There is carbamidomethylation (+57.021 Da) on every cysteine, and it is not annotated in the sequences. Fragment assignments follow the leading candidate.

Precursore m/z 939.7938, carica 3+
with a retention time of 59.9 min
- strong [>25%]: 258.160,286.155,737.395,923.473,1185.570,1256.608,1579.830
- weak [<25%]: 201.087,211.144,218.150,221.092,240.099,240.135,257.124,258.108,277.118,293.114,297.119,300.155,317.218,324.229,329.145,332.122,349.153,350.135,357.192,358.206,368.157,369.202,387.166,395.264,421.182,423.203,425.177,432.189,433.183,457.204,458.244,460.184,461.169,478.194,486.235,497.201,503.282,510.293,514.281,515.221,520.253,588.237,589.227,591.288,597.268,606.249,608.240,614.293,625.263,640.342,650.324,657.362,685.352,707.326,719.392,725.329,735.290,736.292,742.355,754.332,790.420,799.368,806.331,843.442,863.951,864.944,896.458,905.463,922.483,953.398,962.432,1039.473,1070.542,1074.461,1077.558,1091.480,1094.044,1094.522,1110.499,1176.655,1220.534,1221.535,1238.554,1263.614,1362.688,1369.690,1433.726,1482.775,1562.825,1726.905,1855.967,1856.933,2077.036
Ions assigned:
737.40  y7
1256.61  y11
286.16  b2
1579.83  y14
258.16  a2
1185.57  y10
923.47  y8
1070.54  y9
1369.69  y12
357.19  b3
503.28  y5
211.14  internal PL
1238.55  b10
790.42  y14²⁺
640.34  y6
1091.48  b9
510.29  internal PLLAD
350.14  internal GYE
240.10  internal EQ-H2O
221.09  internal GY
324.23  internal PLL
1726.91  y15
329.15  internal AEQ
257.12  internal QQ
486.24  b4
1482.78  y13
201.09  internal AE
520.25  internal PHGEV
591.29  internal PHGEVA
742.36  b6
293.11  internal YE
657.36  internal PLLADF
387.17  internal WAE
863.95  y15²⁺
421.18  internal PHGE
218.15  y2
614.29  b5
317.22  y3
478.19  internal QGYE
799.37  b7
962.43  b8
395.26  internal PLLA
1221.54  b10-H2O M+1
300.16  internal LAD
1074.46  b9-NH3
369.20  y7²⁺
597.27  b5-NH3
457.20  internal AEQQ
458.24  a4
349.15  internal QGY
258.11  internal EQ
685.35  y12²⁺
1220.53  b10-H2O
725.33  b6-NH3
905.46  y8-H2O
277.12  internal EF
497.20  internal GYEF
332.12  internal GYE-H2O
Suggested sequence: VWAEQQGYEFPLLADFWPHGEVAK
Probability: 0.99
Elemental formula: C135H185N31O36
Calculated mass: 2816.3599 Da
Matched intensity: 80%
Bond coverage: 20 of 23
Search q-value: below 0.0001
Protein match: Alkyl hydroperoxide reductase E (bcp, Q0RFQ6)
Position in protein: 80-103
Measured neutral mass: 2816.360 Da

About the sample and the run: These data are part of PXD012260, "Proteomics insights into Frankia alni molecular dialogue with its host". Sample: Frankia alni ACN14a. Recorded for this sample: strain: ACN14a. Protein cleavage by trypsin. Note that the instrument was Q Exactive.